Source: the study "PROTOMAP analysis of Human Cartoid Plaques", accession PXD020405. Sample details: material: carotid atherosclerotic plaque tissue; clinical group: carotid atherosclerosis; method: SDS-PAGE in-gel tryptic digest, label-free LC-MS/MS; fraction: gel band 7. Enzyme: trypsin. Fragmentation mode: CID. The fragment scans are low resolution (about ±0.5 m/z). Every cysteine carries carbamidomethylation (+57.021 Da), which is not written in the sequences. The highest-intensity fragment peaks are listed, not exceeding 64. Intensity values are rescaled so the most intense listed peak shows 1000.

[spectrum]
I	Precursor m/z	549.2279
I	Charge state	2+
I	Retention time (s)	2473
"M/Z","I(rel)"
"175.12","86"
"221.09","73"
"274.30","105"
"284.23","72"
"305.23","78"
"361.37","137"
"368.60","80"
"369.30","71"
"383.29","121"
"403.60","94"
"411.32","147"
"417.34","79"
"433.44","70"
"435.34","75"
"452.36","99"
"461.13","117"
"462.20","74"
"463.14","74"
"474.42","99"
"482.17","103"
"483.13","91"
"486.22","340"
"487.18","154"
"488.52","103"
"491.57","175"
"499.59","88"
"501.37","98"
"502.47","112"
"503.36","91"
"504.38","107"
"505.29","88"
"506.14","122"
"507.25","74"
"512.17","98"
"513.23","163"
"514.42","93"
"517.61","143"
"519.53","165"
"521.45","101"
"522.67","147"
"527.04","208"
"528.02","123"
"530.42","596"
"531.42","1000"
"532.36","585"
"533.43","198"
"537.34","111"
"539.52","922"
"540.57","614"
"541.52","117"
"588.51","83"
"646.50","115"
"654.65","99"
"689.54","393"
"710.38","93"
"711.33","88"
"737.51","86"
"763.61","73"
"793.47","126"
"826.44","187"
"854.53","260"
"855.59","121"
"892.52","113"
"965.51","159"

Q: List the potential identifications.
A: SVGGSGGGSFGDN, 0.99

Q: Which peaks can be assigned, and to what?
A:
| m/z | ion |
|---|---|
| 284.23 | b4-NH3 |
| 305.23 | y3 |
| 417.34 | a6 |
| 435.34 | y4-NH3 |
| 452.36 | y4 |
| 502.47 | b7 |
| 539.52 | y5 |
| 646.50 | b9 |
| 710.38 | y8 |
| 793.47 | b10 |
| 854.53 | y10 |
| 855.59 | y10 isotope |
| 965.51 | b12 |

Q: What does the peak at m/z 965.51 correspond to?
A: The ion observed at m/z 965.51 is b12. It represents the first 12 residues (SVGGSGGGSFGD), charge 1+.

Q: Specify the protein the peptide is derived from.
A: Prelamin-A/C (LMNA, P02545), residues 628 to 640.